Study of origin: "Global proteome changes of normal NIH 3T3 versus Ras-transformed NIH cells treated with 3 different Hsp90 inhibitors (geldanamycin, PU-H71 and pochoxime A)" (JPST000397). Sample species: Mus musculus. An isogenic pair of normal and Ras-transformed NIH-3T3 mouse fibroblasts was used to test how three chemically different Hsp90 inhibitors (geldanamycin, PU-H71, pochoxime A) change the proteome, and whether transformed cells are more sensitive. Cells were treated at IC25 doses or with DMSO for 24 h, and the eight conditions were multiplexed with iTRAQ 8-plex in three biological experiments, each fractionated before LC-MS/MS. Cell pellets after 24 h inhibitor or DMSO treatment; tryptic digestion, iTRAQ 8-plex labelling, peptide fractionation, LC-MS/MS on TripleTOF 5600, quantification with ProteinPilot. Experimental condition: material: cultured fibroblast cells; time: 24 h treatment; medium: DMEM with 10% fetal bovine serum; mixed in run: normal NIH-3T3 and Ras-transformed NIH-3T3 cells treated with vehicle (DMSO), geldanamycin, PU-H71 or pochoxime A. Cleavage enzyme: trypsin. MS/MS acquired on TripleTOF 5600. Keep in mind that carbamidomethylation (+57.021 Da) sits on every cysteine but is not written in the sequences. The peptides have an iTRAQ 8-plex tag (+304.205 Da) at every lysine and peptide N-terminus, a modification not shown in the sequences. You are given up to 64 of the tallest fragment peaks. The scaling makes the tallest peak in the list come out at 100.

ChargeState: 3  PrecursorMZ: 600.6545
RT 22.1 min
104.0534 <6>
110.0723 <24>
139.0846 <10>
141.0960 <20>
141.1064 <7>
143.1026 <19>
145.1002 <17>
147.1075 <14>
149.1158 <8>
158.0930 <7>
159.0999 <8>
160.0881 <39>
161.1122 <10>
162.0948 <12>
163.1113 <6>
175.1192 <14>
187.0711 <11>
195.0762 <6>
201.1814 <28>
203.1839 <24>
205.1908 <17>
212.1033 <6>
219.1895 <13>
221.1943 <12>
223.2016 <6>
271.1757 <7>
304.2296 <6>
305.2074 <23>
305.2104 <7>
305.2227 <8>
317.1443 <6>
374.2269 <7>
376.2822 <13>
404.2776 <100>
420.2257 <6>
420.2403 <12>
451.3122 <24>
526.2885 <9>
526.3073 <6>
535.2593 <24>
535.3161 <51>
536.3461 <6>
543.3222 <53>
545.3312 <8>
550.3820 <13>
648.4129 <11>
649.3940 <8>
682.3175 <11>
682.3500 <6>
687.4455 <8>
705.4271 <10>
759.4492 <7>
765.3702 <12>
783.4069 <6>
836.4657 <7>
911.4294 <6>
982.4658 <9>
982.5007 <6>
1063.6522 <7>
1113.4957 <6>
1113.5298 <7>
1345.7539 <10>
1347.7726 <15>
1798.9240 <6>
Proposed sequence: DDFTQAMHVK
P(correct): 99%
Modified residues: only the fixed ones; Chemical formula: C65[13C]14H126N20[15N]2O23S; Calculated monoisotopic mass: 1798.9497 Da; Error: -4.5 ppm; Matched intensity: 19%; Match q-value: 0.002; Protein: Leucine-rich PPR motif-containing protein, mitochondrial (Lrpprc, Q6PB66); Order not shown by the fragments: T4-Q5
Marked peaks: {"451.31": "y1", "550.38": "y2", "687.45": "y3", "420.24": "b1", "535.26": "b2", "682.32": "b3", "911.43": "b5", "982.47": "b6", "1113.50": "b7", "682.35": "y9-17(2+)", "765.37": "b4-18", "104.05": "imm. M", "110.07": "imm. H", "305.21": "cleaved tag"}